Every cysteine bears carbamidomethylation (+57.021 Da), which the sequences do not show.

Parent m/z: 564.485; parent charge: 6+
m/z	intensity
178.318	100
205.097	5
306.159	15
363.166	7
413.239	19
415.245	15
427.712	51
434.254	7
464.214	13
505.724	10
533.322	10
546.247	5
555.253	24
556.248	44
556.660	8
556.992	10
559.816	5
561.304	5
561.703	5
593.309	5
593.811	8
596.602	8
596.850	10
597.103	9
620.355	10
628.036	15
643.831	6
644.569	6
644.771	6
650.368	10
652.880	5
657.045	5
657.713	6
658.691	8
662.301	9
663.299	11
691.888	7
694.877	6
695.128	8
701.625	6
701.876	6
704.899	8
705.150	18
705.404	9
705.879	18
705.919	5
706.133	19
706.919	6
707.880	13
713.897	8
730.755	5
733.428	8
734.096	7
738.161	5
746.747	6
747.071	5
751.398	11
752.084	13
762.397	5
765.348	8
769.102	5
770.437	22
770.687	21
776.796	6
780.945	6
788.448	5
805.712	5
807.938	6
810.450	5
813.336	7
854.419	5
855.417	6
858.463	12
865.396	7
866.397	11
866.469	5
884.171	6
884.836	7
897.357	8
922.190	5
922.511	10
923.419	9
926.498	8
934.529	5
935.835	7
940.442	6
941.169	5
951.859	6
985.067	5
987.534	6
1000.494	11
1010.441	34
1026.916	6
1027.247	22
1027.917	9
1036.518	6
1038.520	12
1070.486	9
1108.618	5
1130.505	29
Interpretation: KCKVSNKGLPAPIEKTISKTKGQPREPQVY - 0.99
Modified residues: only the fixed ones
Observed mass: 3380.866 Da
Stretches of unproven order: K1-C2, N6-P10, A11-I13, K21-G22, Q23-Y30
Peak annotations: {"y15++": 866.469, "z8+": 1000.494, "z10++ +KG": 593.309, "z11++ +T": 643.831, "z12++ +K": 707.880, "z13++ +S": 751.398, "z14++ +I": 807.938, "z15++ +T": 858.463, "z16++ +K": 922.511, "z20+++": 752.084, "c2+ +KC": 306.159, "c3+ +K": 434.254, "c4+ +V": 533.322, "c5+ +S": 620.355, "c13++": 705.919, "c14++ +E": 770.437, "c15+++ +K": 556.660, "c17+++ +TI": 628.036, "c18++ +S": 985.067, "c18+++": 657.045, "c20+++ +KT": 733.428, "c15+++ M+1": 556.992}

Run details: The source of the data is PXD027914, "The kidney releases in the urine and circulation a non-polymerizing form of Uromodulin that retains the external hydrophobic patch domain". The analysed material came from Homo sapiens. Sample details: method: Orbitrap Fusion Lumos, chymotrypsin digest, EThcD. Proteins were subjected to digestion with chymotrypsin. Fragmentation was carried out by EThcD.